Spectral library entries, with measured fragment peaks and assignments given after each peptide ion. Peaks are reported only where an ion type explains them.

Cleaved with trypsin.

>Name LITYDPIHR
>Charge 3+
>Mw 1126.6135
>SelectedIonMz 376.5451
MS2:
110.071/16 imm H
136.076/33 imm Y
175.119/40 y1
199.180/46 a2
227.176/6 b2
261.662/14 y4^2+
312.178/13 y2
425.263/7 y3
505.290/5 y4-NH3
522.315/100 y4
637.340/5 y5
800.405/9 y6
901.456/5 y7
Reliability: 99%

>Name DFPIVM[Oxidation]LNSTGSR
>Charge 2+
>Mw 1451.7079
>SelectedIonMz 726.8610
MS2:
120.081/13 imm F
235.108/34 a2
310.213/11 int PIV
319.172/5 y3
360.160/18 b3
457.247/11 int PIVM[Oxidation]
621.296/28 y6
655.346/24 b6-CH4SO
717.360/6 y7-NH3
734.379/41 y7
817.416/40 y8-CH4SO
881.415/49 y8
916.485/57 y9-CH4SO
980.483/75 y9
1029.574/15 y10-CH4SO
1093.568/19 y10
1126.622/27 y11-CH4SO
1173.588/6 y11-NH3
1190.621/100 y11
Reliability: 99%